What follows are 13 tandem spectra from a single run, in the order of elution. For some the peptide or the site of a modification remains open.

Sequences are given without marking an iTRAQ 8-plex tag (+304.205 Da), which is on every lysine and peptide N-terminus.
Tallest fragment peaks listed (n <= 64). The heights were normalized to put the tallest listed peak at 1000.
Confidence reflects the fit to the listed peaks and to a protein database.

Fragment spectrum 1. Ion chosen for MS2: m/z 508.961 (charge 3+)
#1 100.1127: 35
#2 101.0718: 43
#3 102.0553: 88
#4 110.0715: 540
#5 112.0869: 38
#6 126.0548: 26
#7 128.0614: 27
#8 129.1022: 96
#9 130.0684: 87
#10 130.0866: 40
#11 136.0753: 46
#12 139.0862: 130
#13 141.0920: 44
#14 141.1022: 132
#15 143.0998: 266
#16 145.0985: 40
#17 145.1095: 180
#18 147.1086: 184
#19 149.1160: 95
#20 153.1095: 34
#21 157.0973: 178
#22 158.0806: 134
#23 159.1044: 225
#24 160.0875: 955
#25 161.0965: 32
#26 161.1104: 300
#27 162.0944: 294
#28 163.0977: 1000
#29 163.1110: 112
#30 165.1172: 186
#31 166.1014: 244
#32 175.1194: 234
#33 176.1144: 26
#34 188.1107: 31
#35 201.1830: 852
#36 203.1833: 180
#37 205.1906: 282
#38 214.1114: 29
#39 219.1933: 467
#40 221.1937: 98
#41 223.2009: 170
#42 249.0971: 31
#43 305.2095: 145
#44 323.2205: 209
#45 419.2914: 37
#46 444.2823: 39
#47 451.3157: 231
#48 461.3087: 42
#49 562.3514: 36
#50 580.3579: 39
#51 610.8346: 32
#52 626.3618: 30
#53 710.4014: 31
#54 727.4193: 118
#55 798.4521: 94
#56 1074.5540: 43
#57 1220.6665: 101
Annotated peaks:
- imm(H), 110.0715
- y1+, 451.3157
- whole tag, 305.2095
- b3+, 727.4193
- b4+, 798.4521
- imm(E), 102.0553
- b6+, 1074.5540
- b1+, 461.3087
- y2+, 580.3579
- imm(R-NH3), 112.0869
- y2-H2O+, 562.3514
- b3-NH3+, 710.4014
Proposed peptide: RHEAFEK [90%]
Calculated monoisotopic mass: 1523.8670 Da | Matched intensity: 15% | Backbone bonds with an ion: 5 of 6 | Order not fixed by the main ion series: H2-E3

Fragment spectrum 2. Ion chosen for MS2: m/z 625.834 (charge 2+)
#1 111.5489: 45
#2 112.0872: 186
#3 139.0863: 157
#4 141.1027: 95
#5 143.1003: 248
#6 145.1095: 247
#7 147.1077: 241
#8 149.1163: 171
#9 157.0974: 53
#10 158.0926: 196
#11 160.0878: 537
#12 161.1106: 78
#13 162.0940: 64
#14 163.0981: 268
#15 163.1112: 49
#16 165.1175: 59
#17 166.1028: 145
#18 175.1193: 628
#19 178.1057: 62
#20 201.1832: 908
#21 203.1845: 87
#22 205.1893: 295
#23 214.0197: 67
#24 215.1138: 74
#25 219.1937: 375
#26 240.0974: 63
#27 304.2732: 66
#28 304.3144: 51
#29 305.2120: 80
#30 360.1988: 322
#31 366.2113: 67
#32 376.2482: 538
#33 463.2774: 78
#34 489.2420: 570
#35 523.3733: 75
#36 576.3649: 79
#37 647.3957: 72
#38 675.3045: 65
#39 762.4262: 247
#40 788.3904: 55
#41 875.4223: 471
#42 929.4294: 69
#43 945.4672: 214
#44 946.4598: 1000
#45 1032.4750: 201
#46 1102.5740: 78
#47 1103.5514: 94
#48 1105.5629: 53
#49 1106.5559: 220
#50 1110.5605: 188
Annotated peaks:
- y1+, 175.1193
- y4+, 489.2420
- b1+, 376.2482
- y8+, 875.4223
- y3+, 360.1988
- b5+, 762.4262
- y1-NH3+, 158.0926
- imm(R-NH3), 112.0872
- whole tag, 305.2120
- b3+, 576.3649
- b2+, 463.2774
- y2-NH3+, 215.1138
- b4+, 647.3957
- y6+, 675.3045
- y7+, 788.3904
Proposed peptide: ASLADEQGR [99%]
Calculated monoisotopic mass: 1249.6569 Da | Matched intensity: 35% | Backbone bonds with an ion: 7 of 8 | Order not fixed by the main ion series: Q7-G8

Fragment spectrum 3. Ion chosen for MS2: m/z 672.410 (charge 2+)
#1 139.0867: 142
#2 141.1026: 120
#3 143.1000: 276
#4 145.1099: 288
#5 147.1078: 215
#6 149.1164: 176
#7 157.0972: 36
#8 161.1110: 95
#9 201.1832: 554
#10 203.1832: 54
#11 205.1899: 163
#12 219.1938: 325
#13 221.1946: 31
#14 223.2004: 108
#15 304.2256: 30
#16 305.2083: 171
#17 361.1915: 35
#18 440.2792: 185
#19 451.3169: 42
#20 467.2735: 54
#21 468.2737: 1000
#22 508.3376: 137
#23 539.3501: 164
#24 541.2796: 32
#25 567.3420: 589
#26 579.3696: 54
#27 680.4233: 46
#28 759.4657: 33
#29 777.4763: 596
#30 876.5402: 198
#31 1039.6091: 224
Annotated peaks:
- b1+, 468.2737
- y5+, 777.4763
- b2+, 567.3420
- y6+, 876.5402
- a1+, 440.2792
- a2+, 539.3501
- y2+, 508.3376
- y3+, 579.3696
- y4+, 680.4233
- y1+, 451.3169
- y5-H2O+, 759.4657
Proposed peptide: YVPTAGK [99%]
Calculated monoisotopic mass: 1342.8070 Da | Matched intensity: 49% | Backbone bonds with an ion: 6 of 6 | Order not fixed by the main ion series: none

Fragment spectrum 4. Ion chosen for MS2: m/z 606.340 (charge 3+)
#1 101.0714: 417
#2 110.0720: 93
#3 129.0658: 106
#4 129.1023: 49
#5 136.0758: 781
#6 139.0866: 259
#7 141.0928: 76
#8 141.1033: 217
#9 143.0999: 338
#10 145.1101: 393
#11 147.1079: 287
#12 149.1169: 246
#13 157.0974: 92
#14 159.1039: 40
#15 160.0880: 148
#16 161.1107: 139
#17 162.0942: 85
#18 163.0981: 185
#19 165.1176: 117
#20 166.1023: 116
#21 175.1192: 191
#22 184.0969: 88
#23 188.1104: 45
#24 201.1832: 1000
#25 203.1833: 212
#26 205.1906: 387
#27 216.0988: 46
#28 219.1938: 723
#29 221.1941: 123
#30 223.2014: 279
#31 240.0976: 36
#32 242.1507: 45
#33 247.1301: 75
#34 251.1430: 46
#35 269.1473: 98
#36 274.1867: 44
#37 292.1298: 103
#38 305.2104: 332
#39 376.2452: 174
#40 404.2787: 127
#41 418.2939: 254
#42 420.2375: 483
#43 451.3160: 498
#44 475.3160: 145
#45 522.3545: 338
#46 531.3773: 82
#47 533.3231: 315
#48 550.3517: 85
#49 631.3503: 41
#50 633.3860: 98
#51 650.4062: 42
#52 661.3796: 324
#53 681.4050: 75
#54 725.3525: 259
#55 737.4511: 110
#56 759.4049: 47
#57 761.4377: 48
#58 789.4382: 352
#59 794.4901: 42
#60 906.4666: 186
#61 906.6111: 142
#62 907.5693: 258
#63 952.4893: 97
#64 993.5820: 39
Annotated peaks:
- imm(Y), 136.0758
- y1+, 451.3160
- b1+, 420.2375
- imm(Q), 101.0714
- b4+, 789.4382
- y2+, 522.3545
- whole tag, 305.2104
- b3+, 661.3796
- b2+, 533.3231
- y4+, 737.4511
- a3+, 633.3860
- b5+, 952.4893
- a4+, 761.4377
- y3+, 650.4062
Proposed peptide: DLQQYQSQAK [99%]
Calculated monoisotopic mass: 1815.9940 Da | Matched intensity: 33% | Backbone bonds with an ion: 9 of 9 | Order not fixed by the main ion series: none

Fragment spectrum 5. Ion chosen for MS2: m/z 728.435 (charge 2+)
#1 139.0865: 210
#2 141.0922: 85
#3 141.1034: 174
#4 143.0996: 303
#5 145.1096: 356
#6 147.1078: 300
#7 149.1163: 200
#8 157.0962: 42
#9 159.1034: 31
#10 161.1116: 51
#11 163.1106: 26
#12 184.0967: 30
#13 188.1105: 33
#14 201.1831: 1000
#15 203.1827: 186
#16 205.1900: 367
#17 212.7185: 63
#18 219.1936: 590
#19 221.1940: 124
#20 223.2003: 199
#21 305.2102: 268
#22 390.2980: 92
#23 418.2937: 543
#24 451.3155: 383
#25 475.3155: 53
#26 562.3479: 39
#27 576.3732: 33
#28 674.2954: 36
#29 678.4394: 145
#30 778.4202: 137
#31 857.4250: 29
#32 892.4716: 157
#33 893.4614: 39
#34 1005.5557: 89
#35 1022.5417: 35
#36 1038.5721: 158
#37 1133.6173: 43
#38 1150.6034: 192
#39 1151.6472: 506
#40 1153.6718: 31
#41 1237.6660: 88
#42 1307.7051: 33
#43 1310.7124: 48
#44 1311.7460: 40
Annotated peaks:
- b1+, 418.2937
- y1+, 451.3155
- whole tag, 305.2102
- y7+, 1038.5721
- b6+, 892.4716
- y3+, 678.4394
- b5+, 778.4202
- a1+, 390.2980
- b7+, 1005.5557
- b2+, 475.3155
- b3+, 562.3479
Proposed peptide: IGSTDNIK [99%]
Calculated monoisotopic mass: 1454.8554 Da | Matched intensity: 27% | Backbone bonds with an ion: 6 of 7 | Order not fixed by the main ion series: T4-D5

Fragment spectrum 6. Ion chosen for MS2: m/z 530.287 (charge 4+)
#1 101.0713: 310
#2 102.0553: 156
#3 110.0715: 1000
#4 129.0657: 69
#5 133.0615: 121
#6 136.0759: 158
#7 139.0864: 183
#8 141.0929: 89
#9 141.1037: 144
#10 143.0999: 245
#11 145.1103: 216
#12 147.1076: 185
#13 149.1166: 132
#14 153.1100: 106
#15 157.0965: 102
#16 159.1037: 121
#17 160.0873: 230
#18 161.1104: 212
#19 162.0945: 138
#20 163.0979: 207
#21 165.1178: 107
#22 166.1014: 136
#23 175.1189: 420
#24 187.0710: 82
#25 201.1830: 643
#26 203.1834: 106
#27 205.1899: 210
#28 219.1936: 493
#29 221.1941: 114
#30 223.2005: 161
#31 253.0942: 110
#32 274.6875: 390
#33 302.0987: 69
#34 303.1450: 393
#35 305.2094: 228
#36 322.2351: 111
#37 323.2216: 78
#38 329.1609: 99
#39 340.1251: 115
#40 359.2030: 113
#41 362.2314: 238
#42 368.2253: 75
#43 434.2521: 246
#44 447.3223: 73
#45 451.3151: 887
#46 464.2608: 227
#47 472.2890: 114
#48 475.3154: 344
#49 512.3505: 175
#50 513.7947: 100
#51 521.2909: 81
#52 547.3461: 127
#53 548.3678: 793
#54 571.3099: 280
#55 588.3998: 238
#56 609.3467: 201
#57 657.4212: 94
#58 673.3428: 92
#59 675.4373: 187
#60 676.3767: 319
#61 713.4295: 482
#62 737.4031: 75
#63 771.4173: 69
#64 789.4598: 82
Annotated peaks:
- imm(H), 110.0715
- y1+, 451.3151
- y2+, 548.3678
- y2++, 274.6875
- b2+, 475.3154
- imm(Q), 101.0713
- b8++, 571.3099
- b1+, 362.2314
- b3+, 588.3998
- whole tag, 305.2094
- b6++, 464.2608
- int(SHD), 340.1251
- b7++, 513.7947
- b4-H2O+, 657.4212
- a2+, 447.3223
- int(DAD), 302.0987
Proposed peptide: GLLSHDVDADDQPK [99%]
Calculated monoisotopic mass: 2117.1214 Da | Matched intensity: 39% | Backbone bonds with an ion: 8 of 13 | Order not fixed by the main ion series: S4-D6, A9-Q12

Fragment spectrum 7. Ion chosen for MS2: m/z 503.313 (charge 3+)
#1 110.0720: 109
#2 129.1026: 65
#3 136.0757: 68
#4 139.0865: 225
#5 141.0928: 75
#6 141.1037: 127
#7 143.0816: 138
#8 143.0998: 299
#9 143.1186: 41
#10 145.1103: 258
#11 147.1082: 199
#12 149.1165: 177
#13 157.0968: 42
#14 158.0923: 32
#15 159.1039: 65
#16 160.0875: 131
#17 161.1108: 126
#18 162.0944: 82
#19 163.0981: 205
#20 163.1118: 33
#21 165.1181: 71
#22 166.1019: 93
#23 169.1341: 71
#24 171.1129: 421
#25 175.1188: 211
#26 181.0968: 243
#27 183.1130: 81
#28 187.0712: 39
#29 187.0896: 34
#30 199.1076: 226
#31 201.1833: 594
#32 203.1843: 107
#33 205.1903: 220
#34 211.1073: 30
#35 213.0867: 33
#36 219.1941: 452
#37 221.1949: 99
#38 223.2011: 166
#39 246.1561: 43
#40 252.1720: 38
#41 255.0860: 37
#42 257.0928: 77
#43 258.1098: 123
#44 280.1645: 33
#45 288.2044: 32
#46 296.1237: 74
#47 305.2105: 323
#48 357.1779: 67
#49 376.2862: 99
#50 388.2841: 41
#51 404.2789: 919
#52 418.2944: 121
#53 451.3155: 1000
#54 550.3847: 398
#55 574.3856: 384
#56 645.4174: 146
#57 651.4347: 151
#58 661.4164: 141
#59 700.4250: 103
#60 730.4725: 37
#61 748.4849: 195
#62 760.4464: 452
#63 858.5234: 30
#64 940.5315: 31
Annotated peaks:
- y1+, 451.3155
- b1+, 404.2789
- b5+, 760.4464
- y2+, 550.3847
- b3+, 574.3856
- whole tag, 305.2105
- y4+, 748.4849
- y3+, 651.4347
- b4+, 645.4174
- int(AAD), 258.1098
- a1+, 376.2862
- int(VAAD), 357.1779
- y4-H2O+, 730.4725
- b7-H2O+, 940.5315
Proposed peptide: VVAADPTVK [99%]
Calculated monoisotopic mass: 1506.9231 Da | Matched intensity: 40% | Backbone bonds with an ion: 7 of 8 | Order not fixed by the main ion series: V2-A3

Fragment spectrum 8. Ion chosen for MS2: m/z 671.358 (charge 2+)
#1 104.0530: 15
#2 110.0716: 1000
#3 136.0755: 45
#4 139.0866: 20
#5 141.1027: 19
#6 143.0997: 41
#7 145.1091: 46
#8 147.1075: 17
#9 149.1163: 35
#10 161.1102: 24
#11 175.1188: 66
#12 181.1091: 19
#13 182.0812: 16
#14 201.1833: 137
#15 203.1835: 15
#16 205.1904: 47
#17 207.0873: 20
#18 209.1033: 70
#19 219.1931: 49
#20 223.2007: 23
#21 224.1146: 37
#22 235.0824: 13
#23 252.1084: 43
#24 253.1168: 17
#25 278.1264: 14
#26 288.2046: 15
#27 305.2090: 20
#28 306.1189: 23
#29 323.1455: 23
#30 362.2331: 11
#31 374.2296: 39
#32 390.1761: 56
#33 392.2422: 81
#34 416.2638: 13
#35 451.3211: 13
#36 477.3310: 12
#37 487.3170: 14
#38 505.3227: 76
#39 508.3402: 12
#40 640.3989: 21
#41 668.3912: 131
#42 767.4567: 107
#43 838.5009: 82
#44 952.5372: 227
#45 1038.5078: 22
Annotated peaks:
- imm(H), 110.0716
- b6+, 952.5372
- b3+, 668.3912
- b4+, 767.4567
- b5+, 838.5009
- b1+, 392.2422
- b2+, 505.3227
- int(HA), 209.1033
- y3+, 390.1761
- imm(Y), 136.0755
- int(NH), 252.1084
- int(NH-CO), 224.1146
- int(ANH), 323.1455
- a3+, 640.3989
- whole tag, 305.2090
- int(HA-CO), 181.1091
- y2+, 253.1168
- y1+, 182.0812
- b2-H2O+, 487.3170
- a2+, 477.3310
Proposed peptide: SLYVANHAY [99%]
Calculated monoisotopic mass: 1340.7032 Da | Matched intensity: 74% | Backbone bonds with an ion: 8 of 8 | Order not fixed by the main ion series: none

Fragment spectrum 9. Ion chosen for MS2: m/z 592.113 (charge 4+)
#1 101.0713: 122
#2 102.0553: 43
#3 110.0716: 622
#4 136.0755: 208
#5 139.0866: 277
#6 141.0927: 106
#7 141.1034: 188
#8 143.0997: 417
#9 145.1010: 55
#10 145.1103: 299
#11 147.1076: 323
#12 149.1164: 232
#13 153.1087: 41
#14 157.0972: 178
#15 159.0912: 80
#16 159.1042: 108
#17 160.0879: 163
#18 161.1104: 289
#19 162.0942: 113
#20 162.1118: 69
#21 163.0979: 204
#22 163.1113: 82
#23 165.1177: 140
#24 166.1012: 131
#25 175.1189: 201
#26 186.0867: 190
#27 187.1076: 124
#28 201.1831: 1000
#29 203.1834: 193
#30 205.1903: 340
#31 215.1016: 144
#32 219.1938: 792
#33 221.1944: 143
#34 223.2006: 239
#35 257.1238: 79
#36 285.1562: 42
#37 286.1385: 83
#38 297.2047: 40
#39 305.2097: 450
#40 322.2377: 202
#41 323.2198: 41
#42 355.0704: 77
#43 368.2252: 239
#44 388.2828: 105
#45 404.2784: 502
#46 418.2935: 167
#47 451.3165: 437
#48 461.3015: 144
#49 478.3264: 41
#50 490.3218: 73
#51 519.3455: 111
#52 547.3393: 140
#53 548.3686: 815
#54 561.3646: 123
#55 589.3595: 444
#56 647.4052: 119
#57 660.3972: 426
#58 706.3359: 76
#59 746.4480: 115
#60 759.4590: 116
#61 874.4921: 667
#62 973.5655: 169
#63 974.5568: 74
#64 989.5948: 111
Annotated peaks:
- y2+, 548.3686
- b6+, 874.4921
- b1+, 404.2784
- whole tag, 305.2097
- b3+, 589.3595
- y1+, 451.3165
- b4+, 660.3972
- b7+, 973.5655
- b2+, 461.3015
- a3+, 561.3646
- imm(Q), 101.0713
- y7++, 647.4052
- b5+, 759.4590
- y4++, 519.3455
- int(AVD), 286.1385
- int(GQA), 257.1238
- int(VGQ), 285.1562
Proposed peptide: VGQAVDVVGQAGKPK [99%]
Calculated monoisotopic mass: 2364.4257 Da | Matched intensity: 34% | Backbone bonds with an ion: 11 of 14 | Order not fixed by the main ion series: G9-A11, G12-K13

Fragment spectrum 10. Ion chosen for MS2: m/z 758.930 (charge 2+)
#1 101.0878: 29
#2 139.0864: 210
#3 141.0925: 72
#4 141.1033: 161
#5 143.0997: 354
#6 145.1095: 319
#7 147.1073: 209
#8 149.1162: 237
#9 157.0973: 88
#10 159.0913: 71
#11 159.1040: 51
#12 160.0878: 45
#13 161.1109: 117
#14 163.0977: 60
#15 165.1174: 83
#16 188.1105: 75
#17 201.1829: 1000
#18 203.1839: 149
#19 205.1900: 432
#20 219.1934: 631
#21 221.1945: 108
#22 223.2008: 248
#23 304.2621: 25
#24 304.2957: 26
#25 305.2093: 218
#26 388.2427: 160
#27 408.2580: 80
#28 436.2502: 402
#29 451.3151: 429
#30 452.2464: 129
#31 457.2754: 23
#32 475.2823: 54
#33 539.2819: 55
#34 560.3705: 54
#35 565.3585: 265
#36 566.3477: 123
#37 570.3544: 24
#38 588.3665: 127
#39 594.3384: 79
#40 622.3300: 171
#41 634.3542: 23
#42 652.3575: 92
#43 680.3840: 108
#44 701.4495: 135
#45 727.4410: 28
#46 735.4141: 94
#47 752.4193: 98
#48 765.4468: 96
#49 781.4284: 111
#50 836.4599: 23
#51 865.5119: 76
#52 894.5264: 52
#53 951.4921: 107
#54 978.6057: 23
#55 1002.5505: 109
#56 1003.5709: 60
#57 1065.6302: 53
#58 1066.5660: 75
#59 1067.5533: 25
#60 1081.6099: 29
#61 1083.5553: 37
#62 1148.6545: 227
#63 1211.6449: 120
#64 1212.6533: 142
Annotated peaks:
- y1+, 451.3151
- b4-CH4SO+, 701.4495
- b1+, 452.2464
- b3-CH4SO+, 588.3665
- y2+, 566.3477
- y3+, 752.4193
- b4+, 765.4468
- b3+, 652.3575
- y4+, 865.5119
- b6+, 1066.5660
- imm(W), 159.0913
- b2+, 539.2819
- b2-CH4SO+, 475.2823
- y6+, 1065.6302
- b3-H2O+, 634.3542
- y5+, 978.6057
Proposed peptide: M[Oxidation]SIIWDK [45%] / M[Oxidation]SLIWDK [45%]

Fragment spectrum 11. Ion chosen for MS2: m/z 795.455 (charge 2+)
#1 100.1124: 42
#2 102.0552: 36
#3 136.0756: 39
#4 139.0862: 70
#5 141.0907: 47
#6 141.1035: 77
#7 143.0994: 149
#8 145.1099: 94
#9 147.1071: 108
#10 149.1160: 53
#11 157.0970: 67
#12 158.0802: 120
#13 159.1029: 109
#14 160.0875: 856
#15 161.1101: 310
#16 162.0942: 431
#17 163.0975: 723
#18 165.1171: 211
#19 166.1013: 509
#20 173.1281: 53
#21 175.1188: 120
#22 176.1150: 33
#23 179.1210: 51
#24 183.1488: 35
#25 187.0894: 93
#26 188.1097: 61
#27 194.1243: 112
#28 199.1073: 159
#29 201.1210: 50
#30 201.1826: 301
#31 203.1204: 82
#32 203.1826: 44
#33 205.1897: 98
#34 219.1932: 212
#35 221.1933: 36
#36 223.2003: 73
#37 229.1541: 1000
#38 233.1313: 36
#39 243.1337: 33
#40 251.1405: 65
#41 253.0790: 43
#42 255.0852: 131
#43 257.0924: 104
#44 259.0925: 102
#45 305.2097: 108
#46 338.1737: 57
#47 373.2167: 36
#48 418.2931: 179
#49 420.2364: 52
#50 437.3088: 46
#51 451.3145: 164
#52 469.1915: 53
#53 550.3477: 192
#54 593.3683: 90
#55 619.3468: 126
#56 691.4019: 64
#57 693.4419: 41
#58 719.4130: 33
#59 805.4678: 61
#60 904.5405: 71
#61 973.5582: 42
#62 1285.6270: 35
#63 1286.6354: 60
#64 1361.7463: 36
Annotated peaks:
- y2+, 229.1541
- b1+, 418.2931
- whole tag, 305.2097
- b7+, 904.5405
- b6+, 805.4678
- b8-H2O+, 973.5582
- b12+, 1361.7463
- imm(E), 102.0552
Proposed peptide: LGGSSVVSLEGAPI [90%]
Calculated monoisotopic mass: 1588.8979 Da | Matched intensity: 18% | Backbone bonds with an ion: 4 of 13 | Order not fixed by the main ion series: G2-V6, S8-A12, P13-I14

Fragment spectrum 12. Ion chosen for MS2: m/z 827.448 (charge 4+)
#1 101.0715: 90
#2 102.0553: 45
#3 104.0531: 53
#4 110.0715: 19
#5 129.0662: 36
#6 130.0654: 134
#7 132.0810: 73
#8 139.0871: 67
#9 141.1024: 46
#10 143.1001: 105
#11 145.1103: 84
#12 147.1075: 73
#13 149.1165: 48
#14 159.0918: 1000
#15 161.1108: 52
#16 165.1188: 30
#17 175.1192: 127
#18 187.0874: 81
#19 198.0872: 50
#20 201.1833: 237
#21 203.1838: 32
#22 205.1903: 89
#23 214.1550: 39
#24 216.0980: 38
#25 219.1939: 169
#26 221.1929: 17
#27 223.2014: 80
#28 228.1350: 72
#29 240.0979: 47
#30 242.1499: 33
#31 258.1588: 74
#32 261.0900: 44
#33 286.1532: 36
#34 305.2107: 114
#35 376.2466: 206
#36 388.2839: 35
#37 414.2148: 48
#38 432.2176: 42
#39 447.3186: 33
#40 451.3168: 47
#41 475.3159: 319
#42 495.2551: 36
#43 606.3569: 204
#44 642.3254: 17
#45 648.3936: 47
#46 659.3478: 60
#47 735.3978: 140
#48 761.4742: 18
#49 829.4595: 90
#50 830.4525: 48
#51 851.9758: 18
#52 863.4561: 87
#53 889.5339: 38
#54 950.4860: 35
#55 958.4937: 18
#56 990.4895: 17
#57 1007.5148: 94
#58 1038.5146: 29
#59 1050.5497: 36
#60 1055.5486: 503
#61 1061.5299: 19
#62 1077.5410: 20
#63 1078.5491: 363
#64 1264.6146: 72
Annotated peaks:
- imm(W), 159.0918
- y9+, 1055.5486
- b8+, 1078.5491
- b2+, 475.3159
- b1+, 376.2466
- b3+, 606.3569
- b4+, 735.3978
- y1+, 175.1192
- whole tag, 305.2107
- b7+, 1007.5148
- y7+, 829.4595
- imm(Q), 101.0715
- b5+, 863.4561
- b9+, 1264.6146
- int(VQ), 228.1350
- y5+, 659.3478
- imm(M), 104.0531
- int(QS-H2O), 198.0872
- y3-H2O+, 414.2148
- int(SQK), 648.3936
- imm(E), 102.0553
- int(ME), 261.0900
- y3+, 432.2176
- int(QL-CO), 214.1550
- int(QS), 216.0980
- y2-H2O+, 286.1532
- a8+, 1050.5497
- int(GA), 129.0662
- b6+, 950.4860
- int(QL), 242.1499
- a2+, 447.3186
- y9-NH3+, 1038.5146
- b8-NH3+, 1061.5299
- y8+, 958.4937
- y12++, 851.9758
- b7-NH3+, 990.4895
- y5-NH3+, 642.3254
Proposed peptide: AVMEQSGAWVQLSQKPEGINLQER [99%]
Calculated monoisotopic mass: 3305.7652 Da | Matched intensity: 70% | Backbone bonds with an ion: 16 of 23 | Order not fixed by the main ion series: V10-L12, S13-K15, G18-I19, N20-L21, Q22-E23

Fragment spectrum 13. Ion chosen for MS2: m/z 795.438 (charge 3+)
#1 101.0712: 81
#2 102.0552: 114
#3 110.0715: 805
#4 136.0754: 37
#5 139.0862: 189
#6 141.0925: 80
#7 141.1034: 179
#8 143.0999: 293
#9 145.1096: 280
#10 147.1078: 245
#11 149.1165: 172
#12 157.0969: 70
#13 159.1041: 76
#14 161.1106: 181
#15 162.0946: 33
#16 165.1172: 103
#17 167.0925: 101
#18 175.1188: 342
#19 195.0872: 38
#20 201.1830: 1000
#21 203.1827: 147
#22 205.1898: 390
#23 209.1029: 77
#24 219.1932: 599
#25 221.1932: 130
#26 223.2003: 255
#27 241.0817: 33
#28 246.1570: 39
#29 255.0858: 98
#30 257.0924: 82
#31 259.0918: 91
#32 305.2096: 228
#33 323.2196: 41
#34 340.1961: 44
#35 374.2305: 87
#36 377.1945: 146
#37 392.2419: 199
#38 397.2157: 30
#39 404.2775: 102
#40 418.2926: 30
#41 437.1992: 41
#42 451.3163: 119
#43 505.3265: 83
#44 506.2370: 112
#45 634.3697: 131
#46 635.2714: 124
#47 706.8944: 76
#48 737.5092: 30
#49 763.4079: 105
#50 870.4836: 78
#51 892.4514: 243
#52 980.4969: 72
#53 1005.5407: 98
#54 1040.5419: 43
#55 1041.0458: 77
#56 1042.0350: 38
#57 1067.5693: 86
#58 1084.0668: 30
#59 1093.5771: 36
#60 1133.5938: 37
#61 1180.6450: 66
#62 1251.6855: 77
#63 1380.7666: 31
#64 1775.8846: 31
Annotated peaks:
- y1+, 175.1188
- b5+, 892.4514
- whole tag, 305.2096
- b1+, 392.2419
- y3+, 377.1945
- b3+, 634.3697
- y5+, 635.2714
- imm(E), 102.0552
- y4+, 506.2370
- b4+, 763.4079
- b6+, 1005.5407
- y6+, 1067.5693
- b2+, 505.3265
- imm(Q), 101.0712
- y8+, 1251.6855
- y7+, 1180.6450
- y2+, 246.1570
- b7+, 1133.5938
Proposed peptide: SLEEEIQALKEEMAR [99%]
Calculated monoisotopic mass: 2383.2878 Da | Matched intensity: 25% | Backbone bonds with an ion: 14 of 14 | Order not fixed by the main ion series: none

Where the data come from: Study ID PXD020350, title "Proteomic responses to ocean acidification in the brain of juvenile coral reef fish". Sample source (organism): Acanthochromis polyacanthus. Whole brain proteins from AllPrep flow-through, acetone precipitated, urea lysis, trypsin digestion, Sep-Pak desalting, iTRAQ 8-plex labelling of pooled samples, SCX fractionation into 15 fractions, nanoLC-MS/MS on Q Exactive HF, positive mode, top-10 HCD, three technical replicates. Sample conditions: material: whole brain; time: juvenile, 5 weeks old; extract: protein, tryptic peptides, SCX fractionated; mixed channels: control and elevated CO2 (short-term, long-term, inter-generational) for sensitive and tolerant parental phenotypes. Cleavage enzyme: trypsin. MS instrument: Q Exactive HF.